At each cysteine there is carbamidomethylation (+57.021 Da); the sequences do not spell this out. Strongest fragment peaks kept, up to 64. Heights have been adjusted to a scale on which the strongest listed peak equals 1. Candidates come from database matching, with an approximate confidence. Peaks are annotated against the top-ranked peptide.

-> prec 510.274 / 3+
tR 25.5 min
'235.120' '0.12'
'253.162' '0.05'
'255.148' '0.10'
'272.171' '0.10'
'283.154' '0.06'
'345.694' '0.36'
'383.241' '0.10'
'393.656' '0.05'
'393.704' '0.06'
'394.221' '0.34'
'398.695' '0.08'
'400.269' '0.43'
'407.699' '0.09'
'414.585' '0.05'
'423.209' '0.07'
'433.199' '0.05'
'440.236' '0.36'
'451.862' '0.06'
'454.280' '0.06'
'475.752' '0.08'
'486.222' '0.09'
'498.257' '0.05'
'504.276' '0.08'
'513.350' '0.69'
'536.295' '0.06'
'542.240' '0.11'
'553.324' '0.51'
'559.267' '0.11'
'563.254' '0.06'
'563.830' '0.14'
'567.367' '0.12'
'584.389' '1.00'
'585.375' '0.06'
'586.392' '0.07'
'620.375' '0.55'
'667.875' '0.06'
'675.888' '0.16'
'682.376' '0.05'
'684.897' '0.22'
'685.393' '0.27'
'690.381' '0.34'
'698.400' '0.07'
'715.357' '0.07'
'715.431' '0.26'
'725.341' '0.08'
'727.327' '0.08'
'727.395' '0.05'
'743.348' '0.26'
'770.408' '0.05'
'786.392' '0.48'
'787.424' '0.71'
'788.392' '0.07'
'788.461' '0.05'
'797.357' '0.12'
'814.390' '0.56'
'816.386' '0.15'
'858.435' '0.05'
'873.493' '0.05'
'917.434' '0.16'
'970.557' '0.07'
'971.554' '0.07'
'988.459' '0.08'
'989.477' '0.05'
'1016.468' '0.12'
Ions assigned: 272.171 = y2, 400.269 = y3, 513.350 = y4, 584.389 = y5, 715.431 = y6, 873.493 = y8, 970.557 = y9, 563.830 = y10^2, 620.375 = y11^2, 684.897 = y12^2, 559.267 = b4, 743.348 = b6, 814.390 = b7, 407.699 = b7^2, 1016.468 = b9, 255.148 = y2-NH3, 383.241 = y3-NH3, 567.367 = y5-NH3, 698.400 = y6-NH3, 675.888 = y12-H2O^2, 542.240 = b4-NH3, 725.341 = b6-H2O, 797.357 = b7-NH3, 398.695 = b7-H2O^2, 715.357 = a6, 786.392 = a7, 504.276 = p-H2O^3, 454.280 = internal LRPS, 685.393 = y12^2+i, 971.554 = y9+i
Assignment: CELRPSAMAIKPR, fair, 65%; else CEIRPSAMAIKPR, speculative, 35%
Observed mass: 1527.800 Da

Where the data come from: Sample source (organism): Adineta vaga. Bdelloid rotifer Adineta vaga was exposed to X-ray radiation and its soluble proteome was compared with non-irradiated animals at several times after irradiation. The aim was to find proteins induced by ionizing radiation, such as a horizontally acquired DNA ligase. Recorded for this sample: material: whole animal soluble protein extract. Proteins were proteolysed with trypsin. For these measurements the instrument was timsTOF Pro.